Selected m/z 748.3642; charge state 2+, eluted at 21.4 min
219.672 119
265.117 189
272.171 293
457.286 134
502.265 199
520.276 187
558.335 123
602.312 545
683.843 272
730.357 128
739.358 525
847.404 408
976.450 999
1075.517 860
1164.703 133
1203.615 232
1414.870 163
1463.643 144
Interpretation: EYKVEC[Carbamidomethyl]ETGKPR
Conf.: 99%
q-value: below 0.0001
Species: Chaetomium thermophilum
Measured neutral mass: 1494.714 Da
Residues the ladder does not order: C6-E7, G9-K10, P11-R12
Ion assignments: {"a2": 265.12, "y2": 272.17, "y4": 457.29, "b4-H2O": 502.27, "b4": 520.28, "y5": 558.34, "y10++": 602.31, "y11++": 683.84, "prec-H2O++": 739.36, "y7": 847.40, "y8": 976.45, "y9": 1075.52, "y10": 1203.62}

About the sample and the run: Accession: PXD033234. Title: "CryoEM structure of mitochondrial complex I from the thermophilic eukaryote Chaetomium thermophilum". The sample was sourced from Thermochaetoides thermophila. Mitochondrial complex I was purified from the thermophilic fungus Chaetomium thermophilum for a cryo-EM structure study. A single proteomic run checks the protein composition of the purified complex. Sample details: material: purified mitochondrial complex I. The peptides result from digestion with trypsin. Instrument and fragmentation method: Orbitrap Fusion Lumos, HCD.